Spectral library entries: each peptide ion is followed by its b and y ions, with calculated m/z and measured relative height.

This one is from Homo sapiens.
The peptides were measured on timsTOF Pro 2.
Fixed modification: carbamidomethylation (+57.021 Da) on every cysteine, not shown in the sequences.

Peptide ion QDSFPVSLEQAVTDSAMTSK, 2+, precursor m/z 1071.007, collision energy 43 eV
331.125	50	b3
335.193	96	y3
466.233	87	y4
478.193	39	b4
537.270	79	y5
575.246	63	b5
624.302	46	y6
674.314	100	b6
739.329	16	y7
761.346	32	b7
840.377	54	y8
874.430	94	b8
939.445	52	y9
1003.473	37	b9
1010.482	61	y10
1138.541	77	y11
1202.569	62	b11
1267.583	82	y12
1301.637	41	b12
1467.700	82	y14
1663.821	57	y16

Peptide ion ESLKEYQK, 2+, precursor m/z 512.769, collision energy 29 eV
217.082	100	b2
438.235	59	y3
567.277	61	y4
587.304	67	b5
695.372	72	y5
750.367	78	b6
808.456	68	y6
878.425	14	b7
895.488	85	y7

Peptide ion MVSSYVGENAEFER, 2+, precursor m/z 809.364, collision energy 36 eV
231.116	10	b2
304.162	17	y2
318.148	17	b3
405.180	20	b4
451.230	18	y3
568.244	36	b5
580.273	11	y4
651.310	29	y5
667.312	2	b6
724.333	14	b7
765.353	36	y6
853.376	13	b8
894.395	25	y7
951.417	100	y8
967.419	10	b9
1038.456	5	b10
1050.485	37	y9
1167.499	7	b11
1213.548	5	y10
1300.580	13	y11
1387.612	17	y12
1486.681	4	y13

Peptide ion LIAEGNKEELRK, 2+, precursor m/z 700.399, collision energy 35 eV
416.298	95	y3
427.255	38	b4
855.457	80	b8
916.521	20	y7
973.543	71	y8
1102.585	33	y9
1173.622	100	y10

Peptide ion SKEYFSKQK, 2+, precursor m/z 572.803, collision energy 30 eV
345.177	36	b3
403.266	59	y3
508.240	51	b4
637.367	100	y5
655.309	57	b5
742.341	30	b6
800.430	30	y6
870.436	22	b7
929.473	95	y7
998.494	53	b8